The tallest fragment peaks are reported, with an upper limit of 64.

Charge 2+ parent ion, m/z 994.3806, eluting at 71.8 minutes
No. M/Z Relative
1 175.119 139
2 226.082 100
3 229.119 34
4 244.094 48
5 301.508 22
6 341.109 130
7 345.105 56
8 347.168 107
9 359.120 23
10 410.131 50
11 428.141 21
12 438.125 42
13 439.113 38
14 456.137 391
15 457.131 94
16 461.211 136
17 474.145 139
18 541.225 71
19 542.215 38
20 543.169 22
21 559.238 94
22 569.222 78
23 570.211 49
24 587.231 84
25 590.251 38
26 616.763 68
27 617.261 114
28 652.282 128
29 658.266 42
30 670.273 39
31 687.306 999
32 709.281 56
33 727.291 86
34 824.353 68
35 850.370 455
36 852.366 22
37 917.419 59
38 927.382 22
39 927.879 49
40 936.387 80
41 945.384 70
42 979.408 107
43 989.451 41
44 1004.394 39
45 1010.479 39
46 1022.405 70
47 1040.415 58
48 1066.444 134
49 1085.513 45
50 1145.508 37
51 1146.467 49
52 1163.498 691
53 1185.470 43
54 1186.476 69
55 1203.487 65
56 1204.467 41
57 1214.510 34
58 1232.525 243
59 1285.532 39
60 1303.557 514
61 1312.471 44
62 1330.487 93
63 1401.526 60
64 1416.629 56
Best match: ENDDLAS[Phospho]PSEYPENGDR 99%
Precursor mass error: -0.7 ppm; Backbone bonds with an ion: 14 of 16; From protein: Nuclear pore complex protein Nup98-Nup96 (NUP98, A0A8V0XI70); Position in protein: 617-633; Protein's organism: Gallus gallus; Order not fixed by the main ion series: E1-N2, G15-D16
Fragment assignments: y(1) 175.119, b(2)-H2O 226.082, internal DL 229.119, b(2) 244.094, b(3)-H2O 341.109, internal NDD 345.105, y(3) 347.168, b(3) 359.120, b(4)-H2O 456.137, y(4) 461.211, b(4) 474.145, a(5) 559.238, b(5)-H2O 569.222, b(5)-NH3 570.211, b(5) 587.231, y(5) 590.251, y(11)-H3PO4 2+ 616.763, y(12)-H3PO4 2+ 652.282, b(6) 658.266, y(6)-NH3 670.273, y(6) 687.306, b(7)-H3PO4 727.291, y(7) 850.370, y(8) 979.408, b(10)-H3PO4 1040.415, y(9) 1066.444, y(10)-NH3 1146.467, y(10) 1163.498, b(11)-H3PO4 1203.487, y(11)-H3PO4 1232.525, y(12)-H3PO4 1303.557, y(11) 1330.487, y(12) 1401.526, y(13)-H3PO4 1416.629

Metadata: The sample: organism: Gallus gallus; fraction: high-pH fraction 7. Proteins were subjected to digestion with trypsin. Fragmentation: HCD; instrument: Q Exactive.